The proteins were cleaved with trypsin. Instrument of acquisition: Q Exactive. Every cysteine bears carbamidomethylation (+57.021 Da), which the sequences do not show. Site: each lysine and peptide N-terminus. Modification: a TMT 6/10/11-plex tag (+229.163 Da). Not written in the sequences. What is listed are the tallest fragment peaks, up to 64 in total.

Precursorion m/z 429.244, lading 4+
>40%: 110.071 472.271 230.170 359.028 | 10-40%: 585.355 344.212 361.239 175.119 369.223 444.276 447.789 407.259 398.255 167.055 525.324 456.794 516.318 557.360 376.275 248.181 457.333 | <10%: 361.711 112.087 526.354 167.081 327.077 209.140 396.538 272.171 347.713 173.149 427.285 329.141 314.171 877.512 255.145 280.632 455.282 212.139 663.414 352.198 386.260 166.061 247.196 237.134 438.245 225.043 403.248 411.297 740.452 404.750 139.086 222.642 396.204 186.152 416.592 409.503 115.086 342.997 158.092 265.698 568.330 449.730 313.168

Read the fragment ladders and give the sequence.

The precursor is at m/z 429.244, its charge is 4+, and its neutral mass is 1712.947 Da.

In the y series, reading runs from the C-terminus and begins at water plus a proton (19.018):
y1 175.119: +156.101 = R
y2 272.171: +97.052 = P
y3 369.223: +97.052 = P
From: last y ion; to: whole peptide (MH+); difference: 1344.73 = a gap that this step does not resolve

b ions in order from the N-terminus, measured from a proton (1.007):
b1 344.212: +343.205 = N with the terminal +229.16
b2 472.271: +128.059 = Q
b3 585.355: +113.084 = L/I

b 585.355 plus y 369.223 differs from the neutral mass plus two protons by 760.38 = a gap that this step does not resolve

These steps get as far as NQL<gap 760.38>PPR, leaving the gaps open. Leu and Ile weigh the same, so both are written L.

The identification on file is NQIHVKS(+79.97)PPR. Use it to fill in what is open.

- HVK(+229.16)S(+79.97): calculated 760.384, observed 760.38
Total: 1712.949 Da calculated, 1712.947 Da from the precursor.

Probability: 0.99
Ions assigned: immonium H 110.071; b2 472.271; cleaved tag 230.170; b3 585.355; b1 344.212; y1 175.119; y3 369.223; a2 444.276; y6-98^2 447.789; y5-98^2 398.255; y7-98^2 516.318; a3 557.360; int VK 457.333; b4^2 361.711; immonium R-17 112.087; int HV-28 209.140; y2 272.171; y2-17 255.145; y3-17 352.198; int HV 237.134; y4-98 438.245; precursor-98^4 404.750; y1-17 158.092; b3-17 568.330